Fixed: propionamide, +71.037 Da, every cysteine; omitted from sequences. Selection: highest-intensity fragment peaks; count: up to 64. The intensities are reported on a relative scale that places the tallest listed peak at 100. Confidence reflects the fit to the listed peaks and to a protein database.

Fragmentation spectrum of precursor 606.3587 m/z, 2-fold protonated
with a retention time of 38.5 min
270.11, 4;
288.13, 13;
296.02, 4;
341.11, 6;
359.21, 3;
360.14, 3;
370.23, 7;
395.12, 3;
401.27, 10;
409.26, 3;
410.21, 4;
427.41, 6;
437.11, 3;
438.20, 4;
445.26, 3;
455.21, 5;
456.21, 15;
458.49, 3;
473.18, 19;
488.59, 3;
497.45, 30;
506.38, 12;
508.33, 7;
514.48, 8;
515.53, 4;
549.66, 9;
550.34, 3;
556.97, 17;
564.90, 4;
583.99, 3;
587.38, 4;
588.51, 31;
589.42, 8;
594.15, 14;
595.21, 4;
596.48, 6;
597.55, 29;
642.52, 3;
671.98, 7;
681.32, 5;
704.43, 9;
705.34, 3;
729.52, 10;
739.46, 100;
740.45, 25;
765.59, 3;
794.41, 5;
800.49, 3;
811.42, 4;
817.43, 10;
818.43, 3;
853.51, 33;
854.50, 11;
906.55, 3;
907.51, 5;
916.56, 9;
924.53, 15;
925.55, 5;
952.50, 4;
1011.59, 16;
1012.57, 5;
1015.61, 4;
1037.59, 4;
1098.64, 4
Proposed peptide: ISSANPQLILR [confident]
Mods: none
Monoisotopic mass: 1210.7034 Da
Precursor mass error: -0.4 ppm
Explained intensity: 64%
Observed mass: 1210.703 Da
Peak labels: {"401.27": "y3", "514.48": "y4", "642.52": "y5", "739.46": "y6", "370.23": "y6++", "853.51": "y7", "1011.59": "y9", "506.38": "y9++", "1098.64": "y10", "549.66": "y10++", "359.21": "b4", "473.18": "b5", "811.42": "b8", "1037.59": "b10", "497.45": "y9-H2O++", "341.11": "b4-H2O", "455.21": "b5-H2O", "456.21": "b5-NH3", "681.32": "b7-NH3", "794.41": "b8-NH3", "445.26": "a5", "288.13": "b3 or y2", "924.53": "y8 or b9", "597.55": "precursor-H2O++", "740.45": "y6 M+1", "854.50": "y7 M+1", "1012.57": "y9 M+1"}

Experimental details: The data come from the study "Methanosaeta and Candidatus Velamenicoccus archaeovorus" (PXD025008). Conditions of this sample: run type: fraction series; organism: Methanosaeta and Candidatus Velamenicoccus archaeovorus (enrichment culture); material: cells; medium: methanogenic medium with limonene as carbon source; extract: 10 000 S pellet (10kS cells); fraction: gel slice 10. The peptides result from digestion with trypsin. Fragmentation: CID; instrument: LTQ Orbitrap Velos. MS2 resolution: low (0.5 m/z tolerance).